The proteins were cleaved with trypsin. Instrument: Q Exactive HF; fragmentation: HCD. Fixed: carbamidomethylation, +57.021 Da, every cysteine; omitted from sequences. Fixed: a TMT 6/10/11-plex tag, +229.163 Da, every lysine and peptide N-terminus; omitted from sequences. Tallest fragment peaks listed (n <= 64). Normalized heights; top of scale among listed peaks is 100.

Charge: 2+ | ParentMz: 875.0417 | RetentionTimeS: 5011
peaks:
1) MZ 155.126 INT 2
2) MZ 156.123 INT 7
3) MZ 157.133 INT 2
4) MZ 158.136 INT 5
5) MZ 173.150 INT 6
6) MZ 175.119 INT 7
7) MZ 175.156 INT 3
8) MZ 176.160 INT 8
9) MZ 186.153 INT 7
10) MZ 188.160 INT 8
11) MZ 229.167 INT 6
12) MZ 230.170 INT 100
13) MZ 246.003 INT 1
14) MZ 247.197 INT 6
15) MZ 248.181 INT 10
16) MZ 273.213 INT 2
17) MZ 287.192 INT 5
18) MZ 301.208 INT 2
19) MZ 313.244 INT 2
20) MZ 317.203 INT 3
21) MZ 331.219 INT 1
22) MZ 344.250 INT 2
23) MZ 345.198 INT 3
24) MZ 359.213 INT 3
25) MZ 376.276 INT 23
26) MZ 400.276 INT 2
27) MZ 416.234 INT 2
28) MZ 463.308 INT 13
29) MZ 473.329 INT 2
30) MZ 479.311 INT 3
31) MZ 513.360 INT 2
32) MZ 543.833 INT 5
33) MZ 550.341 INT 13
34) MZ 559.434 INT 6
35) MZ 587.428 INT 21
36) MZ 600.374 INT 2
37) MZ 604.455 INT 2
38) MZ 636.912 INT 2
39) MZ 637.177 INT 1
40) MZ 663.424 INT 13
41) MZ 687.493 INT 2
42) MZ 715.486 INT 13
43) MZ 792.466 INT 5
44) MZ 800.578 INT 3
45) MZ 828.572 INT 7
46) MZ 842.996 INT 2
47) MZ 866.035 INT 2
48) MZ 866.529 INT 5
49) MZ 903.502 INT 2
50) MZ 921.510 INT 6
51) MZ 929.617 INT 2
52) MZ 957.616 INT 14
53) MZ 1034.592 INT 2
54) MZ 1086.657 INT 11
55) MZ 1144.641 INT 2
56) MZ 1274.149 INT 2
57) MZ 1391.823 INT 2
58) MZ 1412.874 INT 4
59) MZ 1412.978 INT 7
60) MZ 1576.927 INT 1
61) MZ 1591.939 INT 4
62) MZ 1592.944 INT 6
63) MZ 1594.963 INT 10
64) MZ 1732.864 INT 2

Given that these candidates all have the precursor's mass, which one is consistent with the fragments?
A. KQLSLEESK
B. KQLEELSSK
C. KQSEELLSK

Answer B: KQLEELSSK. For the b and y ions, the match counts are 7 for A, 15 for B and 5 for C.

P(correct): 0.99
Annotation:
230.170	intact tag
376.276	y1
463.308	y2
479.311	b4++
543.833	b5++
550.341	y3
559.434	a1
587.428	b1
600.374	b6++
663.424	y4
687.493	a2
715.486	b2
792.466	y5
800.578	a3
828.572	b3
866.035	p-H2O++
866.529	p-NH3++
903.502	y6-H2O
921.510	y6
929.617	a4
957.616	b4
1034.592	y7
1086.657	b5
1144.641	y8-H2O